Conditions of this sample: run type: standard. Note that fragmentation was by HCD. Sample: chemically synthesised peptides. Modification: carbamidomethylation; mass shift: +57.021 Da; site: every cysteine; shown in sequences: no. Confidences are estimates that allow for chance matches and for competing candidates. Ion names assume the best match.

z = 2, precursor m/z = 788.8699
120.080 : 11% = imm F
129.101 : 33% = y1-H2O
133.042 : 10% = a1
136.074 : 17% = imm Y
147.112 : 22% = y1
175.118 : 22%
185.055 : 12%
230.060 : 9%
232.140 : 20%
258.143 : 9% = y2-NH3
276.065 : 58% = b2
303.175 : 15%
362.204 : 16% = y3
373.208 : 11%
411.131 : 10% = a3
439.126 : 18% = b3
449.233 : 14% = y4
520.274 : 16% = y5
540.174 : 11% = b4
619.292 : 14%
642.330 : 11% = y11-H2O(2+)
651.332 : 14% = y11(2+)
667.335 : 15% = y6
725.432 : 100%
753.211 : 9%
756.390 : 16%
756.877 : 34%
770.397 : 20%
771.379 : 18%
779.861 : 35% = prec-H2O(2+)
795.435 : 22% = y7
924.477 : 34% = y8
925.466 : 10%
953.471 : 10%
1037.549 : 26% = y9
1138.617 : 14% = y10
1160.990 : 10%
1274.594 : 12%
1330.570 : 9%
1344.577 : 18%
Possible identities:
* CDYTLEKFASSQK [high, 99%]
Formula: C68H105N17O24S; Theoretical neutral mass: 1575.7239 Da; Precursor error: +0.8 ppm; Bond coverage: 10 of 12